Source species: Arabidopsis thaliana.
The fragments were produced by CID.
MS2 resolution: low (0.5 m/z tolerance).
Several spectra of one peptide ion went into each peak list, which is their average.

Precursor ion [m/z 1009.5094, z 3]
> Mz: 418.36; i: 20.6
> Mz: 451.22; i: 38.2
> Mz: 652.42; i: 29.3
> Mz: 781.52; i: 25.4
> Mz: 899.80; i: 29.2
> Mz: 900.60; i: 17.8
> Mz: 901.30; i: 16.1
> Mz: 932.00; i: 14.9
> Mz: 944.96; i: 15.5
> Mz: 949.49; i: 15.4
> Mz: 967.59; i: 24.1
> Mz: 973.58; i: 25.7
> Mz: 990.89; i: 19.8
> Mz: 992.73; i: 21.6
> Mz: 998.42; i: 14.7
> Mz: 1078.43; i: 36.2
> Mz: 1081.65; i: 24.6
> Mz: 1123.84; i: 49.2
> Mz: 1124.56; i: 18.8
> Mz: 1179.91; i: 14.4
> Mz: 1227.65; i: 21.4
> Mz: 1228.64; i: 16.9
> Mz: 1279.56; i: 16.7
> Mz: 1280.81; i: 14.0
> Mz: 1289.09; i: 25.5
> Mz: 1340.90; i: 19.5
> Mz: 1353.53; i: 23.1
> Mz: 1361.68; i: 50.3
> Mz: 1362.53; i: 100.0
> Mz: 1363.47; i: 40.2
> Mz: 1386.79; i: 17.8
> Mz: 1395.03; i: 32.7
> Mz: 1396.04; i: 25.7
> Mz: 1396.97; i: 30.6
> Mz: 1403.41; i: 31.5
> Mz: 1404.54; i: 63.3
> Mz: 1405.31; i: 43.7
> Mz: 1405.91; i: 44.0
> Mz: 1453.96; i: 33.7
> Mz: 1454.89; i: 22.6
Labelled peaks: y1 +K[iTRAQ8plex] 451.22, y3 +SN 652.42, y4 +E 781.52, y5 +W 967.59, y6 +N 1081.65, b1 +[iTRAQ8plex]-I 418.36, b10 1227.65, b11 +I 1340.90, b12 +L 1453.96, b16(2+) 973.58, b18(2+) +NW 1123.84, b21(2+) +ESN 1289.09, y5-H2O 949.49, b12+i 1454.89
Putative peptide: [iTRAQ8plex]-ISSGTGSGFEILC[Carbamidomethyl]QGFNWESNK[iTRAQ8plex]
Estimated confidence: 0.90
Molecular formula: C119[13C]14H204N34[15N]2O42S
Backbone bonds with an ion: 9 of 21
Protein: Alpha-amylase 3, chloroplastic (AMY3, Q94A41)